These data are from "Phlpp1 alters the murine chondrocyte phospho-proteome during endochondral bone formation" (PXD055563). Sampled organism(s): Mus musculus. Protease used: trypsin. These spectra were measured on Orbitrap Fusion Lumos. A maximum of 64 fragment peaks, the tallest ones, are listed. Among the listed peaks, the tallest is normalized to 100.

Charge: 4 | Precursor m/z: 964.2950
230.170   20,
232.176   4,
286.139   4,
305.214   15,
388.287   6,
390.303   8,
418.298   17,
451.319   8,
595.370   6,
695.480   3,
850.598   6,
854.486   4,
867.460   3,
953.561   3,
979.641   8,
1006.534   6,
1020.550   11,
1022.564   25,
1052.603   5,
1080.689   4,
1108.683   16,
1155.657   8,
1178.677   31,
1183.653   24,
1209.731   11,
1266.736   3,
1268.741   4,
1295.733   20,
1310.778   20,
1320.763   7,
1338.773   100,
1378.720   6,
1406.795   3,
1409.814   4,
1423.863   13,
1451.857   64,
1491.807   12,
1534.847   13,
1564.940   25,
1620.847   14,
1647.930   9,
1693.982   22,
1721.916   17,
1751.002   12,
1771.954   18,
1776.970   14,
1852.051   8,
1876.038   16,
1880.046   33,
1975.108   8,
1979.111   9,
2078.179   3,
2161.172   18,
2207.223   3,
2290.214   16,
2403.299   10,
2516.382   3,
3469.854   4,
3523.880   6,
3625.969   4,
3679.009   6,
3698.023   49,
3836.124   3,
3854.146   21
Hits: {"(+304.21)-IK(+304.21)EETEIIEGEVVEIQIDRPATGTGSK(+304.21)": "99%"}
Theoretical neutral mass: 3853.1506 Da | Explained intensity: 67% | Observed mass: 3853.151 Da
Explained peaks:
230.170   20 unknown,
232.176   4 unknown,
286.139   4 int(GEV),
305.214   15 whole tag,
388.287   6 unknown,
390.303   8 a(1)+,
418.298   17 b(1)+,
451.319   8 y(1)+,
595.370   6 y(3)+,
695.480   3 unknown,
850.598   6 b(2)+,
854.486   4 y(6)+,
867.460   3 unknown,
953.561   3 unknown,
979.641   8 b(3)+,
1006.534   6 unknown,
1020.550   11 unknown,
1022.564   25 unknown,
1052.603   5 unknown,
1080.689   4 a(4)+,
1108.683   16 b(4)+,
1155.657   8 unknown,
1178.677   31 y(9)+,
1183.653   24 unknown,
1209.731   11 b(5)+,
1266.736   3 unknown,
1268.741   4 unknown,
1295.733   20 unknown,
1310.778   20 a(6)+,
1320.763   7 b(6)-H2O+,
1338.773   100 b(6)+,
1378.720   6 unknown,
1406.795   3 y(11)+,
1409.814   4 unknown,
1423.863   13 a(7)+,
1451.857   64 b(7)+,
1491.807   12 unknown,
1534.847   13 y(12)+,
1564.940   25 b(8)+,
1620.847   14 unknown,
1647.930   9 y(13)+,
1693.982   22 b(9)+,
1721.916   17 unknown,
1751.002   12 b(10)+,
1771.954   18 unknown,
1776.970   14 y(14)+,
1852.051   8 a(11)+,
1876.038   16 y(15)+,
1880.046   33 b(11)+,
1975.108   8 y(16)+,
1979.111   9 b(12)+,
2078.179   3 b(13)+,
2161.172   18 y(18)+,
2207.223   3 b(14)+,
2290.214   16 y(19)+,
2403.299   10 y(20)+,
2516.382   3 y(21)+,
3469.854   4 unknown,
3523.880   6 unknown,
3625.969   4 unknown,
3679.009   6 unknown,
3698.023   49 unknown,
3836.124   3 unknown,
3854.146   21 p+